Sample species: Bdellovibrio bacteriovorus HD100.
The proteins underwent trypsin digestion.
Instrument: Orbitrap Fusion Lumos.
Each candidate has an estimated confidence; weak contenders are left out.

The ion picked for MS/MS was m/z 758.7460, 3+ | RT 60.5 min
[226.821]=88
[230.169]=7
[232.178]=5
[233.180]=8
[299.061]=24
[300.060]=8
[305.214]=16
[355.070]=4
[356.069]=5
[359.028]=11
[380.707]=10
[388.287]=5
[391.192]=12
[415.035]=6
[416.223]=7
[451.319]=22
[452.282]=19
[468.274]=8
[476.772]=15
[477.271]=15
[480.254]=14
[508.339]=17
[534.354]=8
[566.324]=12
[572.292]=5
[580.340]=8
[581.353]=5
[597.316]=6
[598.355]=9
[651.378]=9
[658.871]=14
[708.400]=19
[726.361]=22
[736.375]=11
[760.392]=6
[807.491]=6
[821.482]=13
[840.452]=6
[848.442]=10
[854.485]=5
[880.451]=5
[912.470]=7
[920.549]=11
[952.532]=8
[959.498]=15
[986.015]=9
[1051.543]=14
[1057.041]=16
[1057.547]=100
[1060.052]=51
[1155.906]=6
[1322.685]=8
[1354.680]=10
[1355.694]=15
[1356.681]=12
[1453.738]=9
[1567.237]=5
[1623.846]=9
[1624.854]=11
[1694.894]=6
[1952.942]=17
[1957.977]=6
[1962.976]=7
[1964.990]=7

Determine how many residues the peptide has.
A total of 15 residues.

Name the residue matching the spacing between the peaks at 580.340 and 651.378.
Difference 71.038, in line with alanine (A) (residue mass 71.037).

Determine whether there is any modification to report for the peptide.
Yes, the peptide has a TMTpro tag on the N-terminus and a TMTpro tag on K11.

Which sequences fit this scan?
(+304.21)-FQAGLVSEADK(+304.21)ESER [almost certain, 99%]

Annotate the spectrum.
305.214 is cleaved tag | 391.192 is y3 | 452.282 is b1 | 476.772 is y5²⁺ | 477.271 is y5²⁺ isotope | 580.340 is b2 | 651.378 is b3 | 708.400 is b4 | 821.482 is b5 | 920.549 is b6 | 952.532 is y5 | 1322.685 is b10 | 1354.680 is y9 | 1355.694 is y9 isotope | 1453.738 is y10 | 1623.846 is y12 | 1624.854 is y12 isotope | 1694.894 is y13